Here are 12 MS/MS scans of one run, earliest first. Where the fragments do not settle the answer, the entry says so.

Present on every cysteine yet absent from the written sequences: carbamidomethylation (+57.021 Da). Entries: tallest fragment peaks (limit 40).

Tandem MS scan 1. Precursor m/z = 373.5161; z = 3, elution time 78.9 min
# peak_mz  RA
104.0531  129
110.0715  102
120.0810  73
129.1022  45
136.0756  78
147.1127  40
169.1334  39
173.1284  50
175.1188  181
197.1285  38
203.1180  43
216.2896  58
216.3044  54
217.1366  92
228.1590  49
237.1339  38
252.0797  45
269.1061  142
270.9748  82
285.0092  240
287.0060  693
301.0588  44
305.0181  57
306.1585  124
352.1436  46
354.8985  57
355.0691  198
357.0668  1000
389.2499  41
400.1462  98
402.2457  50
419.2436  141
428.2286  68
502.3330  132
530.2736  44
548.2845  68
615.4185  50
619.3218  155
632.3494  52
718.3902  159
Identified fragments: {"M immonium": 104.0531, "H immonium": 110.0715, "y1": 175.1188, "y2": 306.1585, "b3": 400.1462, "y3": 419.2436, "y7++": 428.2286, "y4-H2O": 530.2736, "y4": 548.2845, "y5": 619.3218, "y6": 718.3902}
Call: MMHVAELMR with an M+1 precursor
Probability: 99%
Alternative assignments: -
PTMs: none
Bonds covered: 7 of 8
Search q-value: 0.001

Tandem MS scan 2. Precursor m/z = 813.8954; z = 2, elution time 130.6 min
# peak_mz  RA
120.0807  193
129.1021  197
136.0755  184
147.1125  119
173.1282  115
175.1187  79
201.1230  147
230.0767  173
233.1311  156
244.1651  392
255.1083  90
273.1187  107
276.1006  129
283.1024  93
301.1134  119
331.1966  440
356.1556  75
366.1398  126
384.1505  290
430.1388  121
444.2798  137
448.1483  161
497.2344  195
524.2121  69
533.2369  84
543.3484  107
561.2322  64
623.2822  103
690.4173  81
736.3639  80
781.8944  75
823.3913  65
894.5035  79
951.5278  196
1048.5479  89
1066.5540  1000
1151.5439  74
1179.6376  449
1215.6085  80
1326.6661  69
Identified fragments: {"F immonium": 120.0807, "y1-H2O": 129.1021, "y1": 147.1125, "internal-LS-CO": 173.1282, "internal-LS": 201.1230, "b3": 230.0767, "y2": 244.1651, "a4": 273.1187, "internal-GAM[+15.9949]": 276.1006, "b4-H2O": 283.1024, "b4": 301.1134, "y3": 331.1966, "b5-CH4SO": 384.1505, "b5-H2O": 430.1388, "y4": 444.2798, "b5": 448.1483, "b6-CH4SO": 497.2344, "a6": 533.2369, "y5": 543.3484, "b6": 561.2322, "y6": 690.4173, "parent-CH4SO++": 781.8944, "y8": 894.5035, "y9": 951.5278, "y10-H2O": 1048.5479, "y10": 1066.5540, "y11": 1179.6376, "y12": 1326.6661}
Call: GDGAM[+15.9949]IN[+0.9840]GGFFVLSPK
Probability: 99%
Alternative assignments: -
PTMs: oxidation on M5 and deamidation on N7
Bonds covered: 12 of 15
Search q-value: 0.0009

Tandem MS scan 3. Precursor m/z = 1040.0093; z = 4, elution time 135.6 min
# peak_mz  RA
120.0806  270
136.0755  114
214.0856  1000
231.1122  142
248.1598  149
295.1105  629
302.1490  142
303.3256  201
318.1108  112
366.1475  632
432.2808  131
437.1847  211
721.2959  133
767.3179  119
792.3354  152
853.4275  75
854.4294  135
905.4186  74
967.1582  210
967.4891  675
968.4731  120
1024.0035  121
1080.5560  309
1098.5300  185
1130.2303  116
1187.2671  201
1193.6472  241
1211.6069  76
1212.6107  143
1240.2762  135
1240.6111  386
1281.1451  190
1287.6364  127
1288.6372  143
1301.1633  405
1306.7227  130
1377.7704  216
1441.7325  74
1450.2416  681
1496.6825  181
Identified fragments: {"F immonium": 120.0806, "Y immonium": 136.0755, "b2-CH4SO": 231.1122, "y2": 248.1598, "b2": 295.1105, "y4": 432.2808, "y7": 853.4275, "y7 M+1": 854.4294, "y9": 1080.5560, "y10": 1193.6472, "y35+++": 1287.6364, "y11": 1306.7227, "y12": 1377.7704}
Call: FM[+15.9949]SACGLSSDAVPQLHQTTIYTSHEALLLNYEEALTK with an M+2 precursor
Probability: 45%
Alternative assignments: FMSACGLSSDAVPQLHQTTIYTSH[+15.9949]EALLLNYEEALTK with an M+2 precursor (15%); FMSACGLSSDAVPQLH[+15.9949]QTTIYTSHEALLLNYEEALTK with an M+2 precursor (15%); FMSACGLSSDAVP[+15.9949]QLHQTTIYTSHEALLLNYEEALTK with an M+2 precursor (10%)
Same sequence; the site is what is uncertain.

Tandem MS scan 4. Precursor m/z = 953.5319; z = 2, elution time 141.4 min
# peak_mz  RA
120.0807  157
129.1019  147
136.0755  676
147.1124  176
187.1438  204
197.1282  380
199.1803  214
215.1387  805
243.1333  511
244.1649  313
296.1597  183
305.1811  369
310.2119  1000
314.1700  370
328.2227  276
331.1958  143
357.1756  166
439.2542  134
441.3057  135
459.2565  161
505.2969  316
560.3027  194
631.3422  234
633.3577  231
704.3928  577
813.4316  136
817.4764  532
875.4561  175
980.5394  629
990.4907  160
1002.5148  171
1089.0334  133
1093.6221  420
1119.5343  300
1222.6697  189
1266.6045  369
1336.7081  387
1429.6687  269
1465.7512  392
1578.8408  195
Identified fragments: {"y1-H2O": 129.1019, "Y immonium": 136.0755, "y1": 147.1124, "a2": 187.1438, "b2-H2O": 197.1282, "b2": 215.1387, "internal-IE": 243.1333, "y3": 305.1811, "b3-H2O": 310.2119, "b3": 328.2227, "internal-IEN": 357.1756, "b4": 441.3057, "y5": 505.2969, "y6": 633.3577, "y7": 704.3928, "b7": 813.4316, "y8": 817.4764, "y9": 980.5394, "y10": 1093.6221, "y11": 1222.6697, "y12": 1336.7081, "y13": 1465.7512, "y14": 1578.8408}
Call: ITIIENELYLAQSIASK
Probability: 85%
Alternative assignments: ITIIENELYLAQSISAK (5%)
Different peptides fit this precursor.
PTMs: none
Bonds covered: 13 of 16

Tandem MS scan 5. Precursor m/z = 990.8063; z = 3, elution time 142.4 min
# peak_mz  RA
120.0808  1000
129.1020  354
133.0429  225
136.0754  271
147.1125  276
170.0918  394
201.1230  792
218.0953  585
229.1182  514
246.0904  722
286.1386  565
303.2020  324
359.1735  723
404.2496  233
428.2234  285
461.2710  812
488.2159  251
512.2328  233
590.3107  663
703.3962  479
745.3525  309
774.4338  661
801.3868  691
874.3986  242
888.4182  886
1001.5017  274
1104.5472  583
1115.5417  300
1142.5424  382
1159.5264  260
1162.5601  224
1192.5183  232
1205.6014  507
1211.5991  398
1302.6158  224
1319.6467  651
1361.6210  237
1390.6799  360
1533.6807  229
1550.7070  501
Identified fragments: {"F immonium": 120.0808, "y1-H2O": 129.1020, "y1": 147.1125, "a2": 201.1230, "b2": 229.1182, "b3": 286.1386, "internal-MNI": 359.1735, "y4": 428.2234, "internal-PEGID": 512.2328, "y7": 801.3868, "y8": 888.4182, "y9": 1001.5017, "y10": 1115.5417, "y12": 1361.6210}
Call: DLGFDLLVHSN[+0.9840]PEGIDMNISPFEHGSK with an M+1 precursor
Probability: 65%
Alternative assignments: DLGFDLLVHSNPEGIDMNISPFEHGSK with an M+2 precursor (15%); DLGFDLLVHSNPEGIDMN[+0.9840]ISPFEHGSK with an M+1 precursor (5%)
A deamidated peptide is hard to tell from a heavier isotope of the unmodified one.

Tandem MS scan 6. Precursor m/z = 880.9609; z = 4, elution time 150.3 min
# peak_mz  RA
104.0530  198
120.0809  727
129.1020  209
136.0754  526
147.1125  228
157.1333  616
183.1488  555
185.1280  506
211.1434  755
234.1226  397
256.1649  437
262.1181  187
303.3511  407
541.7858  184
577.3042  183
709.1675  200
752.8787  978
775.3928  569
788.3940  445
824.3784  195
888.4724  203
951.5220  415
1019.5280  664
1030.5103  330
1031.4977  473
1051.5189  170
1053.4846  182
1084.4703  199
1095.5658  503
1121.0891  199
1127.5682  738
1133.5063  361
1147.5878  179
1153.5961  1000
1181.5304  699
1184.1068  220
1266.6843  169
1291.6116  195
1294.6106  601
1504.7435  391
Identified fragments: {"M immonium": 104.0530, "a2": 129.1020, "y1": 147.1125, "b3": 256.1649, "b11++": 541.7858, "b12++": 577.3042, "b10": 951.5220, "y17++": 1019.5280, "y19-CH4SO++": 1095.5658, "y19++": 1127.5682, "b12": 1153.5961, "y20++": 1184.1068, "b13": 1266.6843}
Call: VGVLHSLSGTMAISETTLKDTMLM[+15.9949]LIDEQNKK with an M+1 precursor
Probability: 40%
Alternative assignments: VGVLHSLSGTMAISETTLKDTM[+15.9949]LMLIDEQNKK with an M+1 precursor (20%)
Same sequence; the site is what is uncertain.

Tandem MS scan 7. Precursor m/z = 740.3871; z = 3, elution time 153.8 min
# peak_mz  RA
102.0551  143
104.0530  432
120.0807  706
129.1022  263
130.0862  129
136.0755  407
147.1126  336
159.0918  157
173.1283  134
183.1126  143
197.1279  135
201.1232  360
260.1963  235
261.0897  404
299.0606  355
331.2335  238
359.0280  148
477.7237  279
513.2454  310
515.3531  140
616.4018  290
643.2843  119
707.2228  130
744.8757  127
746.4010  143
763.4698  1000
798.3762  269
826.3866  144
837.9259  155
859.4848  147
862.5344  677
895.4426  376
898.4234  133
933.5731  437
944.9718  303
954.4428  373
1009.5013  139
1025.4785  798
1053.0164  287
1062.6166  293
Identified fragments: {"E immonium": 102.0551, "M immonium": 104.0530, "F immonium": 120.0807, "y1-H2O": 129.1022, "y1-NH3": 130.0862, "y1": 147.1126, "y2": 260.1963, "internal-ME": 261.0897, "y3": 331.2335, "b11++": 477.7237, "b12++": 513.2454, "y5": 515.3531, "y6": 616.4018, "b14++": 643.2843, "y7": 763.4698, "b9": 826.3866, "y8": 862.5344, "y9": 933.5731, "b11": 954.4428, "b12": 1025.4785, "y10": 1062.6166}
Call: SMTGHALGAAGAMEAVFTALAIK with an M+1 precursor
Probability: 99%
Alternative assignments: -
PTMs: none
Bonds covered: 12 of 22
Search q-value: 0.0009

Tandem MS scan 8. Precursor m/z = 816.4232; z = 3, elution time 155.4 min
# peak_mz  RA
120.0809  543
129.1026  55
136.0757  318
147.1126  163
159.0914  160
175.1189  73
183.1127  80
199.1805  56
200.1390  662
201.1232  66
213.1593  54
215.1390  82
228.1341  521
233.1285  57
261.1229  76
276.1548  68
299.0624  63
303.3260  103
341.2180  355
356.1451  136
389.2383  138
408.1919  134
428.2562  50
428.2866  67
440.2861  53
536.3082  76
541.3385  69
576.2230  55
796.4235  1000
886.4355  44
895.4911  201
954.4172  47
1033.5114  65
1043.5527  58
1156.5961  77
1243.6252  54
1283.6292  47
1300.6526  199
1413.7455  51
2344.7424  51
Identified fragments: {"F immonium": 120.0809, "y1-H2O": 129.1026, "Y immonium": 136.0757, "y1": 147.1126, "internal-VT-H2O": 183.1127, "a2": 200.1390, "internal-VT": 201.1232, "internal-LV": 213.1593, "b2": 228.1341, "internal-PY-CO": 233.1285, "internal-PY": 261.1229, "y2": 276.1548, "b3": 341.2180, "y3": 389.2383, "internal-PYF": 408.1919, "b4": 440.2861, "y4": 536.3082, "b5": 541.3385, "y6": 796.4235, "b9": 886.4355, "y7": 895.4911, "b10": 1033.5114, "y9": 1156.5961, "y10": 1243.6252, "y11-NH3": 1283.6292, "y11": 1300.6526, "y12": 1413.7455}
Call: NILVTGCAGFIGSNFVPYFLEK with an M+1 precursor
Probability: 99%
Alternative assignments: -
PTMs: only the fixed ones
Bonds covered: 15 of 21
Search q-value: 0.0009

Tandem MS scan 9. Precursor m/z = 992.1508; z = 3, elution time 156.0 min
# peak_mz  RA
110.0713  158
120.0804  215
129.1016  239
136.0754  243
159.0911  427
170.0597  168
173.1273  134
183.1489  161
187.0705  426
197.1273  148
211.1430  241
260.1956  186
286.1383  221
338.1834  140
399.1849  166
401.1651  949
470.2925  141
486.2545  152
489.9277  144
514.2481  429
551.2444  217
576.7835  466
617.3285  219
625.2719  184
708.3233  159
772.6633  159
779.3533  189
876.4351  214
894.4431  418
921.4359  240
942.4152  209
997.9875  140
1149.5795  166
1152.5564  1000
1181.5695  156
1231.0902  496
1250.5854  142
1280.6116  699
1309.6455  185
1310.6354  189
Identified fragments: {"H immonium": 110.0713, "F immonium": 120.0804, "y1-H2O": 129.1016, "Y immonium": 136.0754, "internal-IP-CO": 183.1489, "b2": 187.0705, "internal-IP": 211.1430, "b3": 286.1383, "b4": 401.1651, "a5": 486.2545, "b5": 514.2481, "y5": 551.2444, "y10++": 576.7835, "internal-PGFDHA": 625.2719, "y7": 779.3533, "y8": 942.4152, "y10": 1152.5564, "y24++": 1231.0902, "y12": 1280.6116}
Call: N[+0.9840]AVDIPGFDHALGVMGVGAPLYDLTMDGK
Probability: 90%
Alternative assignments: -
PTMs: deamidation on N1
Bonds covered: 9 of 28
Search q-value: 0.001

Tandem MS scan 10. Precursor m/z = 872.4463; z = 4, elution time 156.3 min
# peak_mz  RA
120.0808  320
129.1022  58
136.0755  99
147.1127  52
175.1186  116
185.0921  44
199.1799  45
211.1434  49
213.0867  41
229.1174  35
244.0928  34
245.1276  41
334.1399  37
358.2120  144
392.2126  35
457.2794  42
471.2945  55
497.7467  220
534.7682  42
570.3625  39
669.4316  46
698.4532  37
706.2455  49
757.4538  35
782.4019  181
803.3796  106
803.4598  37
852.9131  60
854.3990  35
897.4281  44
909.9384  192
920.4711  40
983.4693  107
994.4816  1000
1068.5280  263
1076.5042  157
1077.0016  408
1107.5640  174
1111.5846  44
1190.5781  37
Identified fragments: {"F immonium": 120.0808, "Y immonium": 136.0755, "y1": 175.1186, "internal-PD-CO": 185.0921, "b2": 211.1434, "internal-PD": 213.0867, "internal-DL": 229.1174, "internal-PF": 245.1276, "b3": 358.2120, "internal-PFIV": 457.2794, "b4": 471.2945, "y8++": 497.7467, "b5": 570.3625, "b6": 669.4316, "y6": 782.4019, "y7": 897.4281, "y8": 994.4816, "b19++": 1076.5042, "b19++ M+1": 1077.0016, "y9": 1107.5640, "y20++": 1190.5781}
Call: IPFIVVSDAYHSEMVNFSDLIIPDTTYLER with an M+2 precursor
Probability: 90%
Alternative assignments: -
PTMs: none
Bonds covered: 12 of 29
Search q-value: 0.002

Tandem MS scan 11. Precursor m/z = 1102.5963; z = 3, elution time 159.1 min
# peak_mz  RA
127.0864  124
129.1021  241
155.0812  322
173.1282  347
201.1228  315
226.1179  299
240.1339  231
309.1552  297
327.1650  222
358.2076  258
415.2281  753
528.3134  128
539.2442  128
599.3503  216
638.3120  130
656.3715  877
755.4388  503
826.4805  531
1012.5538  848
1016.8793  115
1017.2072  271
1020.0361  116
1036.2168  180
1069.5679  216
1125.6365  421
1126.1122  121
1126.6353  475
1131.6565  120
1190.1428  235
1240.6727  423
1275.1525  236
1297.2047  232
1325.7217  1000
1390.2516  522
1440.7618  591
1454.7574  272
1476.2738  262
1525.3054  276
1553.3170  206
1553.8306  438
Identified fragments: none
Call: none found

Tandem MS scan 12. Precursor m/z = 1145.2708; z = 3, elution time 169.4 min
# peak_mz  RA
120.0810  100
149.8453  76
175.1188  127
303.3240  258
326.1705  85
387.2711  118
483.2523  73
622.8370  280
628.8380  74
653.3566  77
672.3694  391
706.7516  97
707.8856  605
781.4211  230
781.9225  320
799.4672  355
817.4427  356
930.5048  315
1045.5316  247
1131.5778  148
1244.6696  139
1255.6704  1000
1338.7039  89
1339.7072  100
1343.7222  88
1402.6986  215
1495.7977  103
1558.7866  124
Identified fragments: {"F immonium": 120.0810, "y1": 175.1188, "internal-PLD": 326.1705, "y3": 387.2711, "internal-PAGSGL": 483.2523, "y7": 799.4672, "b9": 930.5048, "y9": 1045.5316, "b12": 1131.5778, "b13": 1244.6696, "y11": 1255.6704, "y12-CH4SO": 1338.7039, "y12-CH4SO M+1": 1339.7072, "b14": 1343.7222, "y12": 1402.6986, "y14": 1558.7866}
Call: FPIGISFPAGSGLVAFAAATGVM[+15.9949]PLDMPESVLVR
Probability: 70%
Alternative assignments: FPIGISFPAGSGLVAFGAATGIM[+15.9949]PLDMPESVLVR (20%)
Different peptides fit this precursor.

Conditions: The sample: organism: microbial mat metagenome (Epsilon- and Gammaproteobacteria); material: filamentous microbial biofilm; setting: shallow-water marine gas vent, about 3 m depth; extract: total protein, Laemmli buffer and urea, in-gel trypsin digest; method: label-free nanoLC-MS/MS, C18, Q Exactive HF, data-dependent acquisition. Digestion enzyme: trypsin.